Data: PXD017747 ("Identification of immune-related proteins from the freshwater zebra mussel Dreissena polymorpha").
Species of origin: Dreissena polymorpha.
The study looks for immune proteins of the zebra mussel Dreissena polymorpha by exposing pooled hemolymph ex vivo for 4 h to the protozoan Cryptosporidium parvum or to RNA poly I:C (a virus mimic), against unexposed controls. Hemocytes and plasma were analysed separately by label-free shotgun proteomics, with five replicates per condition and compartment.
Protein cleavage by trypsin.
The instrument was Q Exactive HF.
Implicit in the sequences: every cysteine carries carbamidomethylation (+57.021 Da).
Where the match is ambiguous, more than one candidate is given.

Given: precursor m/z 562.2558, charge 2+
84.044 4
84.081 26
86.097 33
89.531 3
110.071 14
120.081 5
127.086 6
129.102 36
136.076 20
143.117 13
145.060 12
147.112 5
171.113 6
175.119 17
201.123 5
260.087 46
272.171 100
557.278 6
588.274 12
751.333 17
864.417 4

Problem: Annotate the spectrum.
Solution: 175.119 y1 | 272.171 y2 | 588.274 y5 | 751.333 y6 | 864.417 y7 | 145.060 b2 | 260.087 b3 | 86.097 imm L/I | 136.076 imm Y

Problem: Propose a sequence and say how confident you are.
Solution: SGDLYSNDPR
Est. probability: 0.99